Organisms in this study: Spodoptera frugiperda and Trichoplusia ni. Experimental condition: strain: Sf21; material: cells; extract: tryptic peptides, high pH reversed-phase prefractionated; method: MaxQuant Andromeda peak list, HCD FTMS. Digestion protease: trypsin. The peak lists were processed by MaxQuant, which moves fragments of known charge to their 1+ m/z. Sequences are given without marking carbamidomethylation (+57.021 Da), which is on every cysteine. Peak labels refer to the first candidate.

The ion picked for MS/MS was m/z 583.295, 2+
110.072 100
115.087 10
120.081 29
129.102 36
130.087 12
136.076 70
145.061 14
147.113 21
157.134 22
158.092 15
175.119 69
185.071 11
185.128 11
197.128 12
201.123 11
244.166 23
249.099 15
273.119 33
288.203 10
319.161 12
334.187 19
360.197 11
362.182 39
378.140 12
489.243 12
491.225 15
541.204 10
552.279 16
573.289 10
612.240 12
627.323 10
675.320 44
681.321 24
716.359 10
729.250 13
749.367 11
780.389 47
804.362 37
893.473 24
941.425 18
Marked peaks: 120.081 -> immonium F, 145.061 -> b2, 158.092 -> y1-NH3, 175.119 -> y1, 273.119 -> b3, 552.279 -> y4, 681.321 -> y5, 780.389 -> y6, 893.473 -> y7
Potential peptides:
* SGQIVEFTER 0.99
Theoretical neutral mass: 1164.5775 Da; Cleavages seen: 6 of 9